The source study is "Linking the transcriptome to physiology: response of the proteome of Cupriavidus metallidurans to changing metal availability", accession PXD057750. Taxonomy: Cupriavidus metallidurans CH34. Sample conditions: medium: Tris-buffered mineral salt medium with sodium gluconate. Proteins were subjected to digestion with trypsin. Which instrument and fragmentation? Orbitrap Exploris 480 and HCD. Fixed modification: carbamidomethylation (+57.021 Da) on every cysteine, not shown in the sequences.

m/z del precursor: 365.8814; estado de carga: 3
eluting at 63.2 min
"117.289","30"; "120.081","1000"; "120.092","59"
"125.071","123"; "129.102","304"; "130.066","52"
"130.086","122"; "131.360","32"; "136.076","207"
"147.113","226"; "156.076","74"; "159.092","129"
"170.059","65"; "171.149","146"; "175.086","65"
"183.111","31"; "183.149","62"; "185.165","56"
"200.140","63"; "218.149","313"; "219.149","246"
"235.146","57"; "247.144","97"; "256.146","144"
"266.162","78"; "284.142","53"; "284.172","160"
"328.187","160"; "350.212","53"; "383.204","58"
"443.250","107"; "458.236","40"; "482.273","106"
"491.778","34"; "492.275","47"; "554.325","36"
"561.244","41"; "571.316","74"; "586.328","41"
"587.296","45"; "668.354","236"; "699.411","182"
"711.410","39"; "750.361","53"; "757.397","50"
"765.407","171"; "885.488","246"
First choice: LPWLRPDAK
Reliability: 99%
Next best: nothing close
Mods: none
Elemental formula: C52H82N14O12
Mass error: -1.2 ppm
Bonds covered: 6 of 8
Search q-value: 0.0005
Organism: Cupriavidus metallidurans
Order not shown by the fragments: R5-D7
Ion assignments: 218.149: y2+, 129.102: y1-H2O+, 885.488: y7+, 147.113: y1+, 699.411: y6+, 765.407: internal PWLRPD, 328.187: y8+++, 159.092: Imm-W, 130.086: y1-NH3+, 443.250: y7++, 482.273: internal LRPD, 200.140: y2-H2O+, 183.149: a2+, 350.212: y6++, 586.328: y5+, 491.778: y8++